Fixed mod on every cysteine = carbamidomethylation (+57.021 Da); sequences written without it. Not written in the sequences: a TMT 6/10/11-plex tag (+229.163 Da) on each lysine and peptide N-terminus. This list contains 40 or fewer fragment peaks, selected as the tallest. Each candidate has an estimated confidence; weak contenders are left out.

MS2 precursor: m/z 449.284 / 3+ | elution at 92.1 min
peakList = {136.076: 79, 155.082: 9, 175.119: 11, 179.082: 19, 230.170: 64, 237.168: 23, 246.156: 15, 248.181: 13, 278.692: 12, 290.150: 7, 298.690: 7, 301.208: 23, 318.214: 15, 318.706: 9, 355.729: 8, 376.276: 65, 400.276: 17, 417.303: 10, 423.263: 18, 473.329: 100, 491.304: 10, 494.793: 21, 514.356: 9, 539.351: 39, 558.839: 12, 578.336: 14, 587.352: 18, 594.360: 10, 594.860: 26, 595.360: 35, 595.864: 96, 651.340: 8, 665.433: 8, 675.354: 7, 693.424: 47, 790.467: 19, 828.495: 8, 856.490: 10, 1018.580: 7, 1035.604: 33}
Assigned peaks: imm(Y) (136.076), int PG (155.082), cleaved tag (230.170), y2(2+) (237.168), b3(2+) (278.692), b1 (301.208), b4-H2O(2+) (318.214), b5(2+) (355.729), y1 (376.276), b2 (400.276), y2 (473.329), b3-NH3 (539.351), y5 (790.467), b6-NH3 (856.490)
Candidate: AVRPGYPK
Estimated confidence: confident
Competing matches: n/a
Mods: only the fixed ones; Formula: C57[13C]8H106N14[15N]2O14; Intensity explained: 50%; Protein: Vitronectin (VTN, P04004); Position in protein: 187-194; Protein's organism: Homo sapiens; Precursor neutral mass: 1344.830 Da; Order taken from the database: P4-G5

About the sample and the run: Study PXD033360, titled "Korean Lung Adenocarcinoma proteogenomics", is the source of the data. Derived from Homo sapiens. Enzymatic digestion was performed using trypsin. Instrument: Q Exactive (fragmentation by HCD).